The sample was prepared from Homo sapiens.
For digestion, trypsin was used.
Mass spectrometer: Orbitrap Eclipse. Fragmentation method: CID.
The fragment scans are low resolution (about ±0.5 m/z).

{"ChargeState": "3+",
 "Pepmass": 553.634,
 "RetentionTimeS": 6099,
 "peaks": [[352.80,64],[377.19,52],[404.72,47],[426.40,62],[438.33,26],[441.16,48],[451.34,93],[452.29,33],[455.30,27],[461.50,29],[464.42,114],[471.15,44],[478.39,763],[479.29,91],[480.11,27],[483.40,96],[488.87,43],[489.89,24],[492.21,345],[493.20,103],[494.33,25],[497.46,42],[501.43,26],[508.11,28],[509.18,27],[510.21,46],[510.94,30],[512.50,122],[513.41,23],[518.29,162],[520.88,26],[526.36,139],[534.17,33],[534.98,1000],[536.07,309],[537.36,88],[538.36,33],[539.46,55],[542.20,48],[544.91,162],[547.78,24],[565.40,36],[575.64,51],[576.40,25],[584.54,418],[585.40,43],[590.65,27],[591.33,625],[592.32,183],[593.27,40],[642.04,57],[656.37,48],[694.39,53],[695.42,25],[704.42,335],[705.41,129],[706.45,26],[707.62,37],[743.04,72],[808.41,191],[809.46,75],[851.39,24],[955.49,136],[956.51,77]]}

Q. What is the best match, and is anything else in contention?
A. {"[TMTpro]-LFENFLVDMAR": 0.99}

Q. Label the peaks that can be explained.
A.
- y3, 377.19
- y4, 492.21
- y5, 591.33
- y6, 704.42
- y6^2+, 352.80
- y7, 851.39
- y8^2+, 483.40
- b2, 565.40
- b3, 694.39
- b4, 808.41
- b5, 955.49
- b5^2+, 478.39
- b6^2+, 534.98
- b7^2+, 584.54
- a2, 537.36
- y4 13C, 493.20
- y5 13C, 592.32
- b3 13C, 695.42
- y6 13C, 705.41
- b4 13C, 809.46
- b5 13C, 956.51

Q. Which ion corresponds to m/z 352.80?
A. m/z: 352.80 | Ion: y6^2+ | Description: the last 6 residues (LVDMAR), charge 2+